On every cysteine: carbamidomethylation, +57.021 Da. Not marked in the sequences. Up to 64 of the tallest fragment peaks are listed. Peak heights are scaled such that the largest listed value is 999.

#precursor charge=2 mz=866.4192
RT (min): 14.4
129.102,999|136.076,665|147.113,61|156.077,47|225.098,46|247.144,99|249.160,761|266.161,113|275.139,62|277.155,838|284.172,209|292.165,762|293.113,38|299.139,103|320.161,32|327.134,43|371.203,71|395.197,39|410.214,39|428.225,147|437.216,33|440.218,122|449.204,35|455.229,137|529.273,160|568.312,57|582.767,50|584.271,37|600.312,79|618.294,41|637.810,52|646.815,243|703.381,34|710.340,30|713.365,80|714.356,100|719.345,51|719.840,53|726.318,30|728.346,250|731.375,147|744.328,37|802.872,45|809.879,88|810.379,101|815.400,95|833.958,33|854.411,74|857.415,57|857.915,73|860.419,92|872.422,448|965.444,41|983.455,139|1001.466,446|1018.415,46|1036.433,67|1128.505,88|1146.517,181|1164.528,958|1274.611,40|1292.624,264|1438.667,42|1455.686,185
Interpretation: IYYKYEGTNATGSHK
Confidence in the match: confident, 99%
Calculated mass: 1730.8264 Da | Cleavages seen: 14 of 14 | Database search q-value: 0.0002 | From protein: Tryptophan synthase beta chain (trpB, A3DER4) | Taxon: Acetivibrio thermocellus
Annotation: y1-H2O+ (129.102), y11+ (1164.528), b2+ (277.155), internal YK (292.165), a2+ (249.160), imm Y (136.076), y9+ (872.422), y10+ (1001.466), y12+ (1292.624), y13++ (728.346), y12++ (646.815), y2+ (284.172), y13+ (1455.686), y11-H2O+ (1146.517), y5+ (529.273), b5+ (731.375), y4+ (428.225), y10-H2O+ (983.455), internal YYK (455.229), b3+ (440.218), y2-H2O+ (266.161), internal YY-CO (299.139), y14++ isotope (810.379), y7+ (714.356), y8+ (815.400), b6+ (860.419), y14++ (809.879), b5-H2O+ (713.365), y6+ (600.312), y9-H2O+ (854.411), parent-NH3++ (857.915), y3+ (371.203), y1+ (147.113), b4+ (568.312), parent-H2O++ (857.415), y13-NH3++ (719.840), y12-H2O++ (637.810), y13-H2O++ (719.345), y11++ (582.767), internal SH (225.098), internal YY (327.134), y13-NH3+ (1438.667), internal YYKY (618.294), y12-H2O+ (1274.611), y4-H2O+ (410.214), internal YE (293.113), internal YKYE (584.271), a5+ (703.381)

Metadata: A cellulose-degrading, methane-producing microbial consortium (SEM1b) enriched from a biogas reactor was grown on spruce cellulose and sampled over its life cycle at eight time points in triplicate flasks. Metaproteomics, with metatranscriptomics and metabolomics, was used to estimate absolute protein and RNA levels and protein-to-RNA ratios per population over time. Protease: trypsin. Tandem mass spectra were obtained on Q Exactive by means of HCD fragmentation.